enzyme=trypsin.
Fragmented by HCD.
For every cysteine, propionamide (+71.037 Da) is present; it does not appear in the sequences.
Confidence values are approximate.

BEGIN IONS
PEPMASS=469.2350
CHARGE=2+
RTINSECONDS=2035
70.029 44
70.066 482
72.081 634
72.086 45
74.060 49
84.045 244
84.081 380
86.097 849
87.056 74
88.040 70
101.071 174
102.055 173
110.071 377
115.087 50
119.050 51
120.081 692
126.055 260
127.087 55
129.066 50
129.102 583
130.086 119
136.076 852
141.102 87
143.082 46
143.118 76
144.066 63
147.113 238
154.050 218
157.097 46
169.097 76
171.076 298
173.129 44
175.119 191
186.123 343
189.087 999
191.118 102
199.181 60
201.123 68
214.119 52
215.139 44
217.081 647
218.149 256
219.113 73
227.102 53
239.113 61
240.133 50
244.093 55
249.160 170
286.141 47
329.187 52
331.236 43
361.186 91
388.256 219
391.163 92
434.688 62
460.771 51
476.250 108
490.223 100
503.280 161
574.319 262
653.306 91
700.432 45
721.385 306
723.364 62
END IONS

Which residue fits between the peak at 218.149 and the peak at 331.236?
Peak-to-peak difference 113.087; matches leucine or isoleucine (L/I), residue mass 113.084.

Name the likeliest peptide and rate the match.
1) SEFAN[+0.9840]GIAK | confident

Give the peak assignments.
147.11 → y1
218.15 → y2
331.24 → y3
388.26 → y4
503.28 → y5
574.32 → y6
721.39 → y7
217.08 → b2
129.10 → y1-H2O
130.09 → y1-NH3
201.12 → y2-NH3
189.09 → a2
244.09 → int(AN[+0.9840]G)
286.14 → int(N[+0.9840]GI)
391.16 → int(FAN[+0.9840]G)
84.05 → imm. E-H2O
84.08 → imm. K-NH3
86.10 → imm. L/I
102.06 → imm. E
120.08 → imm. F

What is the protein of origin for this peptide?
Acetohydroxy-acid reductoisomerase (PANT1444_LOCUS11805, A0A7S0ERF5, Phaeocystis antarctica), residues 28 to 36.